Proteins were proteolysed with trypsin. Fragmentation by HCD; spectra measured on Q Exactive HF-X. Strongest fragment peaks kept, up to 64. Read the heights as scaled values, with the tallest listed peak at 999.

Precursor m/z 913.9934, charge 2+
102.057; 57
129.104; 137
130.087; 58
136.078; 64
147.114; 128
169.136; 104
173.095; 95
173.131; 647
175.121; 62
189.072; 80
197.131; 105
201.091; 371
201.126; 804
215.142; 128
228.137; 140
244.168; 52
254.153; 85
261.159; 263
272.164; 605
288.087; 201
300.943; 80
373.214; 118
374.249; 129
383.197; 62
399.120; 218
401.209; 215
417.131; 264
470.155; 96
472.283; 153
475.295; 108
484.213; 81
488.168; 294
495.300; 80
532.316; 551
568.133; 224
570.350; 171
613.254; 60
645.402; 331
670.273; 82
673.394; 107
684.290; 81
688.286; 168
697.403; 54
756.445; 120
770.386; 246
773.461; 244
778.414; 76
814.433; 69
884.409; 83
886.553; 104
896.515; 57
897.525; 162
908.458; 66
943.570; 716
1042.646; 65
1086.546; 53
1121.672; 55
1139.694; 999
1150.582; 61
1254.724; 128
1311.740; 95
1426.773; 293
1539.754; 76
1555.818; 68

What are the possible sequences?
1. SLAEN(deam)GDPVGLQIGTLNK, probability 99%

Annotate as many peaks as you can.
102.057 → imm. E
129.104 → y1-H2O
130.087 → y1-NH3
147.114 → y1
169.136 → internal-PV-CO
173.095 → internal-AE-CO
173.131 → a2
197.131 → internal-PV
201.091 → internal-AE
201.126 → b2
215.142 → internal-TL
228.137 → internal-LN
244.168 → a3
254.153 → b3-H2O
261.159 → y2
272.164 → b3
288.087 → internal-N(deam)GD
373.214 → a4
383.197 → b4-H2O
401.209 → b4
417.131 → internal-EN(deam)GD
472.283 → y9^2+
475.295 → y4
495.300 → internal-PVGLQ
532.316 → y5
570.350 → y11^2+
645.402 → y6
670.273 → b7-H2O
688.286 → b7
773.461 → y7
778.414 → y15^2+
884.409 → b9
886.553 → y8
943.570 → y9
1042.646 → y10
1139.694 → y11
1254.724 → y12
1311.740 → y13
1426.773 → y14
1555.818 → y15

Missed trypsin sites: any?
No missed cleavages.

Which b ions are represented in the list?
b2, b3, b4, b7 and b9.